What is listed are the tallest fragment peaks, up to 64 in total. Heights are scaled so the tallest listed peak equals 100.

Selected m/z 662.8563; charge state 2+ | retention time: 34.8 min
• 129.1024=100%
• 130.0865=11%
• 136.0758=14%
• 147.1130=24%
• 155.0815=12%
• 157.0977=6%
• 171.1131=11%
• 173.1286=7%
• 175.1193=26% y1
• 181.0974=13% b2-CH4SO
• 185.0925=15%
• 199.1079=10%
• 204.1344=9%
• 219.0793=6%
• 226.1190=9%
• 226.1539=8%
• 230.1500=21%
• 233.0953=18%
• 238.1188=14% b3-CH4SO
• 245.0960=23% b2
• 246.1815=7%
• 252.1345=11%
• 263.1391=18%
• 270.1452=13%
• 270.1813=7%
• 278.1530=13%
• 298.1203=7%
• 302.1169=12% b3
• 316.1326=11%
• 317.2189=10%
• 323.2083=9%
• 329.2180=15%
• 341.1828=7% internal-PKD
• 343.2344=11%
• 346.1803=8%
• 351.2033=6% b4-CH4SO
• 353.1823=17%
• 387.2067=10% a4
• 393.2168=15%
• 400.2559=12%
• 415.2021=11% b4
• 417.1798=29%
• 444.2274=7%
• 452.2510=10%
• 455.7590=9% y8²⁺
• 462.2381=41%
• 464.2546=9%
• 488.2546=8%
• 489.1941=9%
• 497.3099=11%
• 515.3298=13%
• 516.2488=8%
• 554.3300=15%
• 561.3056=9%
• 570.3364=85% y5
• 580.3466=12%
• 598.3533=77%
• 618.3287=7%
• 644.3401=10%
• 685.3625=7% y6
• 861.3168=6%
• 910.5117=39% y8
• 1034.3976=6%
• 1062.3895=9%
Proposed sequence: M[Oxidation]PGLPKDPQAVR 99%
Mods: oxidation on M1 | Chemical formula: C57H97N17O17S | Calculated monoisotopic mass: 1323.6969 Da | Precursor error: +0.9 ppm | Cleavages seen: 6 of 11 | Source protein: Formate--tetrahydrofolate ligase (fhs, Q73RR6) | Residues: 531-542 | Protein's organism: Treponema denticola | Observed mass: 1323.698 Da

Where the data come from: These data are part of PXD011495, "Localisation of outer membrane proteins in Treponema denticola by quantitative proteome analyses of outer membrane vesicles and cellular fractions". Sample organism: Treponema denticola ATCC 35405. Conditions of this sample: strain: ATCC 35405. Digestion was done with trypsin. The fragmentation method was HCD, and the measurements were made on Q Exactive.